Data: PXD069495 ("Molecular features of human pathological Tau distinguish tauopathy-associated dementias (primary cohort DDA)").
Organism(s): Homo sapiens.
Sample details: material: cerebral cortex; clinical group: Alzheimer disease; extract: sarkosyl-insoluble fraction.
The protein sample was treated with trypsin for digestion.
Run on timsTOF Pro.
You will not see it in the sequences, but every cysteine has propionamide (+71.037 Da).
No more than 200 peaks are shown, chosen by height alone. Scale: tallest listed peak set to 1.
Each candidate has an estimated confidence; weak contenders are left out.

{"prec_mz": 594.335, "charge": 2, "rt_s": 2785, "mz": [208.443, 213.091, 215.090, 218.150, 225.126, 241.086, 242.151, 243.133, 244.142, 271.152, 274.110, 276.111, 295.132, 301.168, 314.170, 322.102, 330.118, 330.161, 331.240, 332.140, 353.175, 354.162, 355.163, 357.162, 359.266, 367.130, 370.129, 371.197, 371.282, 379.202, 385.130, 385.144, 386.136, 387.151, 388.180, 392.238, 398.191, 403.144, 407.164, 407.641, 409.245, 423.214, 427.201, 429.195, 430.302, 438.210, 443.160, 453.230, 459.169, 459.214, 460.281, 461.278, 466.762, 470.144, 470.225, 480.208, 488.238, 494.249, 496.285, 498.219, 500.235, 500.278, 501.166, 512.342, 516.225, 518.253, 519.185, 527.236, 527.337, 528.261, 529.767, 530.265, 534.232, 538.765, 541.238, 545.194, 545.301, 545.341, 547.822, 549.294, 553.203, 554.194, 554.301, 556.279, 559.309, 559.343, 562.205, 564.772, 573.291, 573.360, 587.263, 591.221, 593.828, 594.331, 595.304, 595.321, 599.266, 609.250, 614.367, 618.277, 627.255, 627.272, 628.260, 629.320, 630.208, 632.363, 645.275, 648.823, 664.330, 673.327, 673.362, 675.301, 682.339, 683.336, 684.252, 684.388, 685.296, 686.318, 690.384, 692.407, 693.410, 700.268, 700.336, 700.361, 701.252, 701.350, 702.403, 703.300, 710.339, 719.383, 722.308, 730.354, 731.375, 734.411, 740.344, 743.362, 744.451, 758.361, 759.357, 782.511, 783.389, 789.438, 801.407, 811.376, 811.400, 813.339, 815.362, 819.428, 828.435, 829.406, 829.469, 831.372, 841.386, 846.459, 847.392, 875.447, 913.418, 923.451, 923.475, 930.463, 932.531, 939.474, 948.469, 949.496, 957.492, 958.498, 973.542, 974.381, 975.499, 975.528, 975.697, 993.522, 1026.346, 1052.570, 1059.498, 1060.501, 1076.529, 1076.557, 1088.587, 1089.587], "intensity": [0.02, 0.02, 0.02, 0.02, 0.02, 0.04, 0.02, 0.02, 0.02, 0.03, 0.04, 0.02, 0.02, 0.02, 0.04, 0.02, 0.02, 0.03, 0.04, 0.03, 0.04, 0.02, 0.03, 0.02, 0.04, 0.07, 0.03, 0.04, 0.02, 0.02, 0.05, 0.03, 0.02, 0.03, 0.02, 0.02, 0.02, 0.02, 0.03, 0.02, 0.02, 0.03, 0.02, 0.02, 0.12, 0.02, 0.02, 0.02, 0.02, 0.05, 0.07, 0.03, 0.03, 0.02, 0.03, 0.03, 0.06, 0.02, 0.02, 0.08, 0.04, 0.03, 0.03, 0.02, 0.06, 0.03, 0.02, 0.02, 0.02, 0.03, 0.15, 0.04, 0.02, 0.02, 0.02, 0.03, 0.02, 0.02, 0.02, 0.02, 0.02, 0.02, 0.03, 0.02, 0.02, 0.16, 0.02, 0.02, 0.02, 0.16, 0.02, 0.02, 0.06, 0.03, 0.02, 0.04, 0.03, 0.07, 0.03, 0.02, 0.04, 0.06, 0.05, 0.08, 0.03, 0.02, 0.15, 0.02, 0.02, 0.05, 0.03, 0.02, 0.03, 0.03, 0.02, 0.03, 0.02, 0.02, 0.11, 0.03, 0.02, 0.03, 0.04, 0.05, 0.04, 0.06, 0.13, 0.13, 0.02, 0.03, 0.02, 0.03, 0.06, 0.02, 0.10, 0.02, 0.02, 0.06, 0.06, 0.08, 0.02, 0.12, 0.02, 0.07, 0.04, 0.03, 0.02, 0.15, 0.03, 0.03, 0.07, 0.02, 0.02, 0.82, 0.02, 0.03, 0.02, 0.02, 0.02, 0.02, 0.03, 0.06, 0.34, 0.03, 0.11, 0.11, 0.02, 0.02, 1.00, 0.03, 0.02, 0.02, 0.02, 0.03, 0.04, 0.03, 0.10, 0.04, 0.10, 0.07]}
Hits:
- VLEGSELELAK 99%
Modifications: none
Share of listed intensity explained: 32%
Backbone bonds with an ion: 9 of 10
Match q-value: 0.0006
From protein: Nuclear mitotic apparatus protein 1 (NUMA1, Q14980)
Observed mass: 1186.655 Da
Order not shown by the fragments: A10-K11
Annotated peaks: 218.150 y2, 314.170 internal-ELA, 331.240 y3, 403.144 internal-EGSE, 460.281 y4, 573.360 y5, 594.331 precursor^2, 684.388 y6-H2O, 702.403 y6, 789.438 y7, 828.435 y8-H2O, 846.459 y8, 957.492 y9-H2O, 958.498 y9-H2O+i, 975.499 y9, 1088.587 y10, 1089.587 y10+i